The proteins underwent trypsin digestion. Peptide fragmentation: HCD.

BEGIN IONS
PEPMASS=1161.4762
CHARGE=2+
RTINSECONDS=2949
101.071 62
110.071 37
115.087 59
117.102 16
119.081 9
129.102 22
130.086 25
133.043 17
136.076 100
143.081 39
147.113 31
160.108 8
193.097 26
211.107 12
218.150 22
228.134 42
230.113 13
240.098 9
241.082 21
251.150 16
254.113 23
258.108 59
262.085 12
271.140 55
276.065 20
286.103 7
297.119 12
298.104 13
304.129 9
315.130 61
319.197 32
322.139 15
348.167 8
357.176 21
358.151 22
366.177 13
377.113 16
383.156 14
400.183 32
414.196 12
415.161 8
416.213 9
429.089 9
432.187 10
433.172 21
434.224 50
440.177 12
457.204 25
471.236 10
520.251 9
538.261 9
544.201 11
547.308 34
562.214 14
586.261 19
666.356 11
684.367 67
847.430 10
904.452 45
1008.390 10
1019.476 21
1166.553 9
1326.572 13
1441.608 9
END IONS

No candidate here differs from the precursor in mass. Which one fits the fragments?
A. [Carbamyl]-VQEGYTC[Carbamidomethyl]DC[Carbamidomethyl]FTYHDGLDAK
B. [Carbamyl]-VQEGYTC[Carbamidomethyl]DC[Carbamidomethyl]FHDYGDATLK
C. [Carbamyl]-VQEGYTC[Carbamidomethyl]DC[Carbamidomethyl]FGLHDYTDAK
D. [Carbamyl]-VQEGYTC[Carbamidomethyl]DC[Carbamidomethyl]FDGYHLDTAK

D, [Carbamyl]-VQEGYTC[Carbamidomethyl]DC[Carbamidomethyl]FDGYHLDTAK. Tally of matched b and y ions: 10 for A, 10 for B, 11 for C and 16 for D.

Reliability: confident
Interpreted peaks: 101.071: imm Q | 110.071: imm H | 115.087: a1 | 129.102: y1-H2O | 130.086: y1-NH3 | 133.043: imm C(cam) | 136.076: imm Y | 143.081: b1 | 147.113: y1 | 218.150: y2 | 230.113: internal QE-CO | 240.098: internal QE-H2O | 251.150: internal HL | 254.113: b2-NH3 | 258.108: internal QE | 262.085: internal TC[Carbamidomethyl] | 271.140: b2 | 276.065: internal C[Carbamidomethyl]D | 297.119: internal QEG-H2O | 304.129: internal GYT-H2O | 315.130: internal QEG | 319.197: y3 | 322.139: internal GYT | 358.151: internal GYH | 366.177: internal HLD | 377.113: internal TC[Carbamidomethyl]D | 383.156: b3-NH3 | 400.183: b3 | 416.213: y4-H2O | 434.224: y4 | 440.177: b4-NH3 | 457.204: b4 | 471.236: internal GYHL | 547.308: y5 | 666.356: y6-H2O | 684.367: y6 | 847.430: y7 | 904.452: y8 | 1019.476: y9 | 1166.553: y10 | 1326.572: y11 | 1441.608: y12